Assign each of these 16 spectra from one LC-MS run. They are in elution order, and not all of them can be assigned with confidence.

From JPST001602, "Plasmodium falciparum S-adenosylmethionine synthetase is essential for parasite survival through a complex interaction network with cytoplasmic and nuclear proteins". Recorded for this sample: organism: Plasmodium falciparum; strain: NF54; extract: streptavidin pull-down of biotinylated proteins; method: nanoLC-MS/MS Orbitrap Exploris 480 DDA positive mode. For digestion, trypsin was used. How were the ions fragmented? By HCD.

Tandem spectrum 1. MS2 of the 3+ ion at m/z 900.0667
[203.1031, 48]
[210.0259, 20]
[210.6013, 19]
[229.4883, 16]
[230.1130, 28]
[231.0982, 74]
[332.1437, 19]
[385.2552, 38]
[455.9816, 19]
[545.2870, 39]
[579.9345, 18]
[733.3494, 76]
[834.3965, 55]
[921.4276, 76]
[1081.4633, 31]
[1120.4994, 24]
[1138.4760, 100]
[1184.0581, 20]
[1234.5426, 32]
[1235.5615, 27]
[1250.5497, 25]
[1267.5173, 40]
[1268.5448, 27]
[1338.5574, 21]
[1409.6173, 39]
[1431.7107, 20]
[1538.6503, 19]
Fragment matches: 385.2552 is y3 +PLR; 545.2870 is y4 +C[Carbamidomethyl]; 733.3494 is y6 +GM; 834.3965 is y7 +T; 921.4276 is y8 +S; 1081.4633 is y9 +C[Carbamidomethyl]; 1138.4760 is y10 +G; 1267.5173 is y11 +E; 1338.5574 is y12 +A; 1409.6173 is y13 +A; 1538.6503 is y14 +E; 1234.5426 is y22^2; 231.0982 is b2 +TE; 332.1437 is b3 +T; 203.1031 is a2; 230.1130 is internal TQ
Likeliest peptide: TETQEESLNKEAAEGC[Carbamidomethyl]STGMC[Carbamidomethyl]PLR
Probability correct: 99%
Precursor error: +3.8 ppm | Order not fixed by the main ion series: T1-E2, Q4-K10, G19-M20, P22-R24

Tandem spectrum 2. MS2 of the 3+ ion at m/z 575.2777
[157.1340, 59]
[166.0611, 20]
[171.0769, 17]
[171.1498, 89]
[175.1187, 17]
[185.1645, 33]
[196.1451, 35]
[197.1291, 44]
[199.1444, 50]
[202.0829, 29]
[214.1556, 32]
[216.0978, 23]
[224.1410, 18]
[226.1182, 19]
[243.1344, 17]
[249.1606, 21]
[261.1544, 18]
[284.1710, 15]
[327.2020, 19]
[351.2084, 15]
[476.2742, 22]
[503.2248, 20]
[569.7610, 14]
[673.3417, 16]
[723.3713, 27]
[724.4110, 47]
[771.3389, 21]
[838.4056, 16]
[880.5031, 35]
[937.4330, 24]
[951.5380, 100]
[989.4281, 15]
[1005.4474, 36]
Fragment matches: nothing assigned
Likeliest peptide: none found

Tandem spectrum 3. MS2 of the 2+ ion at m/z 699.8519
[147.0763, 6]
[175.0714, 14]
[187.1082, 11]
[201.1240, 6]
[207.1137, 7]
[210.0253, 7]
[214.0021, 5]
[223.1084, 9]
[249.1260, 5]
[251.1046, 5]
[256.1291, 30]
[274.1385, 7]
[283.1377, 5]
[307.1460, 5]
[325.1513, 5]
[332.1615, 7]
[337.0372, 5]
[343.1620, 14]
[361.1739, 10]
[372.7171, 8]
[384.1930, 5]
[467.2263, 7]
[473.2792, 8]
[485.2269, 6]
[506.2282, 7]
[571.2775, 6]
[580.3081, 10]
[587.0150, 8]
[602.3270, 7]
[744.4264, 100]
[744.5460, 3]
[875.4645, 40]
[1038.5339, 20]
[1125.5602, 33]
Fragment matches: 744.4264 is y7; 372.7171 is y7^2; 875.4645 is y8 +M; 1038.5339 is y9 +Y; 1125.5602 is y10 +S; 175.0714 is b2 +SS; 274.1385 is b3 +V; 361.1739 is b4 +S; 256.1291 is b3-H2O; 343.1620 is b4-H2O; 506.2282 is b5-H2O; 147.0763 is a2; 187.1082 is internal SV; 223.1084 is internal SY-CO; 251.1046 is internal SY
Likeliest peptide: SSVSYMPANTTLK
Probability correct: 90%
Precursor error: +2.3 ppm | Order not fixed by the main ion series: P7-K13

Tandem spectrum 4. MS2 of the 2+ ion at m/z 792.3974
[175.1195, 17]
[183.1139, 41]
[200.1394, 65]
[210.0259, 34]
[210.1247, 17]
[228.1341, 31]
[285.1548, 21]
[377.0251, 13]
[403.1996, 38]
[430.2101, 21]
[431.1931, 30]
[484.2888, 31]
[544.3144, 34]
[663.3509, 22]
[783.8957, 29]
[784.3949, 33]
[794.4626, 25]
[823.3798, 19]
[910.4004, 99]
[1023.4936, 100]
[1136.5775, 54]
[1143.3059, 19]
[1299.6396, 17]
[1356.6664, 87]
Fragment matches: 175.1195 is y1 +R; 663.3509 is y6; 823.3798 is y7 +C[Carbamidomethyl]; 910.4004 is y8 +S; 1023.4936 is y9 +I; 1136.5775 is y10 +I; 1299.6396 is y11 +Y; 1356.6664 is y12 +G; 228.1341 is b2 +QV; 285.1548 is b3 +G; 210.1247 is b2-H2O; 430.2101 is b4-H2O; 431.1931 is b4-NH3; 200.1394 is a2; 783.8957 is precursor-NH3^2; 784.3949 is precursor-NH3^2 M+1
Likeliest peptide: QVGYIISC[Carbamidomethyl]TATTNR
Probability correct: 99%
Precursor error: +1.8 ppm | Order not fixed by the main ion series: Q1-V2, T9-N13

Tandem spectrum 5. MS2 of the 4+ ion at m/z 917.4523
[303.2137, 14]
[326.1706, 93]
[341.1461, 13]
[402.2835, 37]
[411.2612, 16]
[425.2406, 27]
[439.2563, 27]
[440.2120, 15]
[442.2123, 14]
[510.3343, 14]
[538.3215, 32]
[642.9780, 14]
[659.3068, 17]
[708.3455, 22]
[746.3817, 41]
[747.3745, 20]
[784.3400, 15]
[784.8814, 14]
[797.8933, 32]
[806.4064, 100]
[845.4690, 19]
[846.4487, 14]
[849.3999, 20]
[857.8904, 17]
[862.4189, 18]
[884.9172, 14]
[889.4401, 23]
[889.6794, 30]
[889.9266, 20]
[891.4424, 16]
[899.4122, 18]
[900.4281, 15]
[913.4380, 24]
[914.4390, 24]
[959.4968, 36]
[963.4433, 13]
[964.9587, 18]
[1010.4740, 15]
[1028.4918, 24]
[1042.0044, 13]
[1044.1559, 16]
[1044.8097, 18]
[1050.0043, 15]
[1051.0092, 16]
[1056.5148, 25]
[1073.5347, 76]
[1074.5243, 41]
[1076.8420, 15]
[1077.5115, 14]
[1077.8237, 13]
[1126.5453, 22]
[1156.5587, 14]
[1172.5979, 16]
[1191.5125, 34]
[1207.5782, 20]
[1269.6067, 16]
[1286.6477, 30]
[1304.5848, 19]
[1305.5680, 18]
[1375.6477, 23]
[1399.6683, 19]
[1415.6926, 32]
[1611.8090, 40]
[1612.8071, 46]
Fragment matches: 303.2137 is y2 +RK; 402.2835 is y3 +V; 746.3817 is y6 +NDD; 959.4968 is y8 +NV; 1073.5347 is y9 +N; 1172.5979 is y10 +V; 1286.6477 is y11 +N; 1415.6926 is y12 +E; 708.3455 is y12^2; 1611.8090 is y14 +PV; 806.4064 is y14^2; 1050.0043 is y18^2; 1156.5587 is y20^2 +NV; 1076.8420 is y28^3; 326.1706 is b3 +IPD; 439.2563 is b4 +L; 538.3215 is b5 +V; 1126.5453 is b10; 784.8814 is b14^2; 1028.4918 is b18^2; 1056.5148 is y9-NH3; 1269.6067 is y11-NH3; 797.8933 is y14-NH3^2; 411.2612 is a4; 425.2406 is internal PDLV; 440.2120 is internal PVEN; 1612.8071 is y14 M+1
Likeliest peptide: IPDLVTDENEKTNVEETQPVENVNNVNDDVRK
Probability correct: 99%
Precursor error: +3.9 ppm | Order not fixed by the main ion series: I1-D3, T6-E10, K11-T12, N13-V14, E15-Q18, P19-V20, N25-V26, N27-D29, R31-K32

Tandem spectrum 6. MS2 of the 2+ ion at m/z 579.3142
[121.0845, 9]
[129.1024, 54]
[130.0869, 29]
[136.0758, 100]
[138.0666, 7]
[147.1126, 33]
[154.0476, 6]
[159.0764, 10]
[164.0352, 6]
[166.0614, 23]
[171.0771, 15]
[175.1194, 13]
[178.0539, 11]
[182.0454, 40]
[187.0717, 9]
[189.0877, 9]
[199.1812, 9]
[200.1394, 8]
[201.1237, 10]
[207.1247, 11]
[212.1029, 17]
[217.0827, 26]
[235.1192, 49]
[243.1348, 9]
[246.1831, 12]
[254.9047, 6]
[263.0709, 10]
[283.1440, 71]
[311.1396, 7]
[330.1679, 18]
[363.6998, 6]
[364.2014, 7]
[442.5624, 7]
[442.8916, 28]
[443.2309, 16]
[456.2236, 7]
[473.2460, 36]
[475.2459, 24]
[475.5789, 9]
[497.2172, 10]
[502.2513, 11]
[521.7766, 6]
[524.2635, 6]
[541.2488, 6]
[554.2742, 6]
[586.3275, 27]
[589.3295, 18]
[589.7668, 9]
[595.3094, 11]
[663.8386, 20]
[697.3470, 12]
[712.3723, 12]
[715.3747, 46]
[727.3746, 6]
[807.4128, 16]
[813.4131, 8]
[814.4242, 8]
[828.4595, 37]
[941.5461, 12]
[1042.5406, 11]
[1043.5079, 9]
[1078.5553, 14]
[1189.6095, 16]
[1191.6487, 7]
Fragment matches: 175.1194 is y1 +R; 473.2460 is y4 +PNS; 586.3275 is y5 +I; 715.3747 is y6 +E; 828.4595 is y7 +L; 941.5461 is y8 +I; 217.0827 is b2 +TD; 330.1679 is b3 +I; 456.2236 is y4-NH3; 189.0877 is a2
Likeliest peptide: TDILEIPNSR
Probability correct: 99%
Precursor error: +4.4 ppm | Order not fixed by the main ion series: T1-D2, P7-S9

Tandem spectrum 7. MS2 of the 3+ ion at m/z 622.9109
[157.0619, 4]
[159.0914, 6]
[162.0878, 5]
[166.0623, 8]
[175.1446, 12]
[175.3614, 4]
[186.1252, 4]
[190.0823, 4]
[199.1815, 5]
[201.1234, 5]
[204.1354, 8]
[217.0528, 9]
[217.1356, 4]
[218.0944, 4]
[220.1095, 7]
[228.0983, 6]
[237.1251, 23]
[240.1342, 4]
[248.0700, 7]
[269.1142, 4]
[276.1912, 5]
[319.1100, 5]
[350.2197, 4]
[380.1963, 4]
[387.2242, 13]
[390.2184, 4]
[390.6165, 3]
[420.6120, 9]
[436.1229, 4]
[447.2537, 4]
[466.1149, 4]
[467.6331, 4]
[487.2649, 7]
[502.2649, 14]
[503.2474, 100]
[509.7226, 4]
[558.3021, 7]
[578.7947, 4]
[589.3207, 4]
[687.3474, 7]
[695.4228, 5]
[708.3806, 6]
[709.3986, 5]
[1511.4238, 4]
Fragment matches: nothing assigned
Likeliest peptide: no reliable match

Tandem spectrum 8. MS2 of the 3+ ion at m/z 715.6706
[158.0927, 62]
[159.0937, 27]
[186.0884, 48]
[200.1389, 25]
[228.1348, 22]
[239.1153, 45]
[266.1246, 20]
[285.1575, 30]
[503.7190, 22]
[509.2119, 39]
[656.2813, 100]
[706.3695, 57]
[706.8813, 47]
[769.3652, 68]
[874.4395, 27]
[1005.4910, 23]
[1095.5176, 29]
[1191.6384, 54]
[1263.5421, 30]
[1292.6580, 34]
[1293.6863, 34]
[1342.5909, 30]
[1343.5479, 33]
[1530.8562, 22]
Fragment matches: 509.2119 is y4; 656.2813 is y5 +F; 769.3652 is y6 +L; 186.0884 is b2 +NA; 285.1575 is b3 +V; 1263.5421 is b11; 158.0927 is a2; 200.1389 is internal IN-CO; 228.1348 is internal IN
Likeliest peptide: NAVINYKDDDDILFC[Carbamidomethyl]SSR
Probability correct: 90%
Precursor error: +2.6 ppm | Order not fixed by the main ion series: N1-A2, I4-D11, C15-R18

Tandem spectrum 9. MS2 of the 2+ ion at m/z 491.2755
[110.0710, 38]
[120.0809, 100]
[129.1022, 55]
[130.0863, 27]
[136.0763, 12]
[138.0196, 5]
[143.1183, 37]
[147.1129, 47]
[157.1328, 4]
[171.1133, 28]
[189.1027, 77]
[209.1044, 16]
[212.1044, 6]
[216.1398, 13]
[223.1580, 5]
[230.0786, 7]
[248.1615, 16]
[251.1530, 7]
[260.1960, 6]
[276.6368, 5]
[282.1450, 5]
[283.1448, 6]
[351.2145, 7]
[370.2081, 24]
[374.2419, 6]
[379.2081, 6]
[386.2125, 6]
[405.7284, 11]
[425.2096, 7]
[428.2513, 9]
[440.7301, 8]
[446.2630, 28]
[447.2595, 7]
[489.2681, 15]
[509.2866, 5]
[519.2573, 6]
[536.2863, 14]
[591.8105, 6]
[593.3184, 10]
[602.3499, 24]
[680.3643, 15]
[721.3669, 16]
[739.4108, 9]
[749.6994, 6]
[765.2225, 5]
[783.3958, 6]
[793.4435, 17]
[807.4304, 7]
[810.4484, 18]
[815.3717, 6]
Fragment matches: nothing assigned
Likeliest peptide: none found

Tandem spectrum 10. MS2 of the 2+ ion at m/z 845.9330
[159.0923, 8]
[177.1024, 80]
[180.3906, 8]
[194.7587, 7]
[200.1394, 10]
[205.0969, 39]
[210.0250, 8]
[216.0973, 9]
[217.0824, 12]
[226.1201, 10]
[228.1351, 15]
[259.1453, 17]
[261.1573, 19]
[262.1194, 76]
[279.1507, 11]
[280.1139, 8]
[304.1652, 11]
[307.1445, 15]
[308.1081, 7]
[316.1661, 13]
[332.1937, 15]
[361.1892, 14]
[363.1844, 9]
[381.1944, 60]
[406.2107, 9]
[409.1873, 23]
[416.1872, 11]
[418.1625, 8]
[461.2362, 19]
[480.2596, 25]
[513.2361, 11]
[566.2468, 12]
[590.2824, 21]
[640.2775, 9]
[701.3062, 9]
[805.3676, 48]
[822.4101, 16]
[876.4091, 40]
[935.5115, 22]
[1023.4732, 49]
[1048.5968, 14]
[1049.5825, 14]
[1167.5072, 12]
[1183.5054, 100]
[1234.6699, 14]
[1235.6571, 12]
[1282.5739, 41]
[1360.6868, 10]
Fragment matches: nothing assigned
Likeliest peptide: unassigned
Seems to contain ions of: GFGFVC[Carbamidomethyl]FASQEEANK [z=2] - 205.0969 is b2; 261.1573 is y2; 262.1194 is b3; 332.1937 is y3; 409.1873 is b4; 461.2362 is y4; 590.2824 is y5; 805.3676 is y7; 876.4091 is y8; 1023.4732 is y9; 1183.5054 is y10; 1282.5739 is y11

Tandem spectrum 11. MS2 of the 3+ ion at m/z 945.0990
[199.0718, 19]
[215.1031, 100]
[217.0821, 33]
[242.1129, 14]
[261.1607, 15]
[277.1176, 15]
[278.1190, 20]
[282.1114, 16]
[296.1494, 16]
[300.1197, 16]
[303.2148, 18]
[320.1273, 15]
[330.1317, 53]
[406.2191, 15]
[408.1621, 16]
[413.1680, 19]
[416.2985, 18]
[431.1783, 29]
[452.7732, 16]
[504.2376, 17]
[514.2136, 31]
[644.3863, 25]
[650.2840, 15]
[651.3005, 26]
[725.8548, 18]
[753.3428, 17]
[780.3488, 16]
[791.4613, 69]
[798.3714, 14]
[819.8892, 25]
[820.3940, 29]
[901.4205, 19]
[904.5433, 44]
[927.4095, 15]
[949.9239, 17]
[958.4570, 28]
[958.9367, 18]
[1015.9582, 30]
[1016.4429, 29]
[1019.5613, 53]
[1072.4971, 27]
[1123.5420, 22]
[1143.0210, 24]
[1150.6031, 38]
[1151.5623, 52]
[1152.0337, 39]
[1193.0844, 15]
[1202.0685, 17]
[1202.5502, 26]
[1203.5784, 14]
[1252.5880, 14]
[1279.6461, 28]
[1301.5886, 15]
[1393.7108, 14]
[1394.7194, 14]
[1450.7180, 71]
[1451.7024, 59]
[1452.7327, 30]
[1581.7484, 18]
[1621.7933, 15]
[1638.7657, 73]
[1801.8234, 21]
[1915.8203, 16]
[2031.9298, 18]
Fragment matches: 303.2148 is y2 +KR; 416.2985 is y3 +L; 644.3863 is y5 +NN; 791.4613 is y6 +F; 904.5433 is y7 +I; 452.7732 is y7^2; 1019.5613 is y8 +D; 1150.6031 is y9 +M; 1279.6461 is y10 +E; 1393.7108 is y11 +N; 1450.7180 is y12 +G; 725.8548 is y12^2; 1581.7484 is y13 +M; 1638.7657 is y14 +G; 819.8892 is y14^2; 1801.8234 is y15 +Y; 901.4205 is y15^2; 958.4570 is y16^2 +N; 1015.9582 is y17^2 +D; 1072.4971 is y18^2 +L; 1202.0685 is y21^2 +TGT; 1252.5880 is y22^2 +T; 215.1031 is b2 +DV; 330.1317 is b3 +D; 431.1783 is b4 +T; 949.9239 is y16-NH3^2; 1143.0210 is y20-NH3^2; 1301.5886 is y23-NH3^2; 413.1680 is b4-H2O; 514.2136 is b5-H2O; 199.0718 is internal DT-H2O; 217.0821 is internal DT; 261.1607 is internal IF; 820.3940 is y14^2 M+1; 1394.7194 is y11 M+1
Likeliest peptide: DVDTTGTLDNYGMGNEMDIFNNLKR
Probability correct: 99%
Precursor error: +2.0 ppm | Order not fixed by the main ion series: D1-V2, T5-T7, K24-R25

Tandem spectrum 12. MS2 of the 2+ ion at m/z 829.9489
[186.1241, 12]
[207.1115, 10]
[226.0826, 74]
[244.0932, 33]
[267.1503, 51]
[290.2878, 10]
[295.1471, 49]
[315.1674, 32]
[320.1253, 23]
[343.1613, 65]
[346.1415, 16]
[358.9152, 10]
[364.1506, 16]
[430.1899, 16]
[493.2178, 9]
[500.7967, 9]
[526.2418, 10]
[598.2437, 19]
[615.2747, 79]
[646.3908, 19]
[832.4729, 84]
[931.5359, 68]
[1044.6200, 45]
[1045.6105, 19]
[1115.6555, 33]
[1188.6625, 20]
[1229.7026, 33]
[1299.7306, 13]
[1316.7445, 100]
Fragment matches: 646.3908 is y5; 832.4729 is y6 +W; 931.5359 is y7 +V; 1044.6200 is y8 +L; 1115.6555 is y9 +A; 1229.7026 is y10 +N; 1316.7445 is y11 +S; 244.0932 is b2 +[Acetyl]-SN; 343.1613 is b3 +V; 430.1899 is b4 +S; 615.2747 is b6 +NA; 226.0826 is b2-H2O; 598.2437 is b6-NH3; 315.1674 is a3
Likeliest peptide: [Acetyl]-SNVSNALVWELTRK
Probability correct: 99%
Precursor error: +2.7 ppm | Order not fixed by the main ion series: S1-N2, E10-K14

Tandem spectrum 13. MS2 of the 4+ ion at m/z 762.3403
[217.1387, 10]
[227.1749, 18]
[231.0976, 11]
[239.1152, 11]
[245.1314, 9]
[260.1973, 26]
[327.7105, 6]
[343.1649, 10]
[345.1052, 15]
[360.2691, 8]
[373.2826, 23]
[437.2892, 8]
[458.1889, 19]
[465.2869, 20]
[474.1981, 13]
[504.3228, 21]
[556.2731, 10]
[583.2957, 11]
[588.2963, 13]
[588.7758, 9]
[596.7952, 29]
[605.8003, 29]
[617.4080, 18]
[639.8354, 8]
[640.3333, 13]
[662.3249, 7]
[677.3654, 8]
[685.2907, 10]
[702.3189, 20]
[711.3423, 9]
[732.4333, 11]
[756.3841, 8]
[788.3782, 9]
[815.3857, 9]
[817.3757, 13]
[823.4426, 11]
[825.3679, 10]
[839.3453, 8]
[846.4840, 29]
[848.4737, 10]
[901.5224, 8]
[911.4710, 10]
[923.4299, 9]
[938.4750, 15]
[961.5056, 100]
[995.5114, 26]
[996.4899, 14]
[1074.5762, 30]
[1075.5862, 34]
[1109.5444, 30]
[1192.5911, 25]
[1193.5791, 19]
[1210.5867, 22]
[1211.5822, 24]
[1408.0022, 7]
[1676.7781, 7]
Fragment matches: nothing assigned
Likeliest peptide: no peptide assigned
Seems to contain ions of: IITHPNFNGNTLDNDIMLIK [z=3] - 227.1749 is b2; 260.1973 is y2; 373.2826 is y3; 504.3228 is y4; 617.4080 is y5; 732.4333 is y6; 823.4426 is b7; 961.5056 is y8

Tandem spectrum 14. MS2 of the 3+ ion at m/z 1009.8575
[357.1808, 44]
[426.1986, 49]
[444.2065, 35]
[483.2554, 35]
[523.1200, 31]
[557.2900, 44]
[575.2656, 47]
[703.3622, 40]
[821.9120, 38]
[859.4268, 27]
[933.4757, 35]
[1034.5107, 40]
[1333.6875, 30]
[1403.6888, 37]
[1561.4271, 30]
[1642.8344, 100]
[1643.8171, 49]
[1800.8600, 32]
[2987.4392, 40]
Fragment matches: 575.2656 is y5; 703.3622 is y6 +K; 1034.5107 is y9 +TTE; 1403.6888 is y13; 1642.8344 is y16 +PAA; 821.9120 is y16^2; 357.1808 is b3 +DIQ; 444.2065 is b4 +S; 557.2900 is b5 +L; 426.1986 is b4-H2O
Likeliest peptide: DIQSLLSNLSVGSAPAAAAQVTTEKPSEDK
Probability correct: 90%
Precursor error: +3.3 ppm | Order not fixed by the main ion series: D1-Q3, L6-A14, P15-A17, A18-V21, T22-E24, P26-K30

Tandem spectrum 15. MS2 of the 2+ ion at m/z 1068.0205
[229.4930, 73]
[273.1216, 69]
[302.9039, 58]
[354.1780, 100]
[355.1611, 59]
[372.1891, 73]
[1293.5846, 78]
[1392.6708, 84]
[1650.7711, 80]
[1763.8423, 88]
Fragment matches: 1293.5846 is y11; 1392.6708 is y12 +V; 1650.7711 is y14 +EE; 1763.8423 is y15 +I; 273.1216 is b3 +QGS; 372.1891 is b4 +V; 354.1780 is b4-H2O; 355.1611 is b4-NH3
Likeliest peptide: QGSVIEEVVEEEISTTEEK
Probability correct: 90%
Precursor error: +4.7 ppm | Order not fixed by the main ion series: Q1-S3, V9-K19

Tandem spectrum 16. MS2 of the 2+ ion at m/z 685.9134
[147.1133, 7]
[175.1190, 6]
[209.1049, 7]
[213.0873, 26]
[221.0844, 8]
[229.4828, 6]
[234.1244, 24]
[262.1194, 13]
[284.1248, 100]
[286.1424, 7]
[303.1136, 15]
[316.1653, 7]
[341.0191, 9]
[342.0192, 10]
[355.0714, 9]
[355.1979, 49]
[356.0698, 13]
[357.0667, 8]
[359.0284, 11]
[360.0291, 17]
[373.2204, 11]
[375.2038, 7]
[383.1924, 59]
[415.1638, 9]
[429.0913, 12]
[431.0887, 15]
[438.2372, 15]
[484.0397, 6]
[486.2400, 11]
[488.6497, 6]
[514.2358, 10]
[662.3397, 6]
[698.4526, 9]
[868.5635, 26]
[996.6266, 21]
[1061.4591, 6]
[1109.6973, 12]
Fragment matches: 175.1190 is y1 +R; 373.2204 is y3 +PT; 698.4526 is y6 +ILV; 868.5635 is y8 +GL; 996.6266 is y9 +Q; 1109.6973 is y10 +I; 262.1194 is b2 +NF; 375.2038 is b3 +I; 486.2400 is b4-NH3; 234.1244 is a2
Likeliest peptide: NFIQGLILVPTR
Probability correct: 99%
Precursor error: +3.0 ppm | Order not fixed by the main ion series: N1-F2, G5-L6, I7-V9, P10-T11